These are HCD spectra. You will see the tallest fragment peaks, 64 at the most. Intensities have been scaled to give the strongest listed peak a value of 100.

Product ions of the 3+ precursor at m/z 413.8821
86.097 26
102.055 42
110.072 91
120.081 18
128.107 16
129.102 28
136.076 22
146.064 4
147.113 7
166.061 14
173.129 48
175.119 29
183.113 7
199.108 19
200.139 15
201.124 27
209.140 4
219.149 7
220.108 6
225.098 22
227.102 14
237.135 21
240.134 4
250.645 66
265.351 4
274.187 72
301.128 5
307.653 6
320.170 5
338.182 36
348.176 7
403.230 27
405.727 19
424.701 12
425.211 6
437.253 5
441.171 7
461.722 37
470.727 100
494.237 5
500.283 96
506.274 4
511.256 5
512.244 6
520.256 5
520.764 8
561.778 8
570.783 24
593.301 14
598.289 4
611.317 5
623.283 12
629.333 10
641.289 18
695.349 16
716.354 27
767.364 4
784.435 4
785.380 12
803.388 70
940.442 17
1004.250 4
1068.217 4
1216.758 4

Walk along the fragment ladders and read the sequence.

The precursor ion at m/z 413.8821 carries charge 3+, so its neutral mass is 1238.624 Da.

Take water plus a proton (19.018) as the start and read the y series from the C-terminus:
y1 175.119: +156.101 = R
y2 274.187: +99.068 = V
y3 403.230: +129.043 = E
y4 500.283: +97.053 = P
y5 629.333: +129.050 = E
y6 716.354: +87.021 = S
y7 803.388: +87.034 = S
y8 940.442: +137.054 = H
From: last y ion; to: whole peptide (MH+); difference: 299.19 = a stretch of undetermined residues

b series, read from the N-terminus, beginning at a proton (1.007):
b2 201.124: +200.117 = a mass that would fit L/I + S, or T + V
b4 437.253: +236.129 = a mass that would fit H + V
b6 611.317: +174.064 = a gap consistent with S + S

Joining the ladders at b 201.124 and y 940.442: 99.07 = V

From these steps alone: [200.117]VHSSEPEVR.

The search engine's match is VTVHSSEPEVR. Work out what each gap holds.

The gap of 200.117 is VT, calculated 200.116.
Peptide mass: 1238.626 Da (calculated).

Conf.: 99%
Peaks accounted for:
m/z 175.119: y1
m/z 274.187: y2
m/z 403.230: y3
m/z 500.283: y4
m/z 250.645: y4++
m/z 629.333: y5
m/z 716.354: y6
m/z 803.388: y7
m/z 940.442: y8
m/z 470.727: y8++
m/z 520.256: y9++
m/z 570.783: y10++
m/z 201.124: b2
m/z 437.253: b4
m/z 611.317: b6
m/z 785.380: y7-H2O
m/z 461.722: y8-H2O++
m/z 511.256: y9-H2O++
m/z 561.778: y10-H2O++
m/z 183.113: b2-H2O
m/z 506.274: b5-H2O
m/z 593.301: b6-H2O
m/z 173.129: a2
m/z 199.108: EP-CO internal
m/z 209.140: VH-CO internal
m/z 225.098: HS internal
m/z 227.102: EP internal
m/z 237.135: VH internal
m/z 320.170: TVH-H2O internal
m/z 338.182: TVH internal
m/z 425.211: TVHS internal
m/z 441.171: HSSE internal
m/z 102.055: Imm-E
m/z 110.072: Imm-H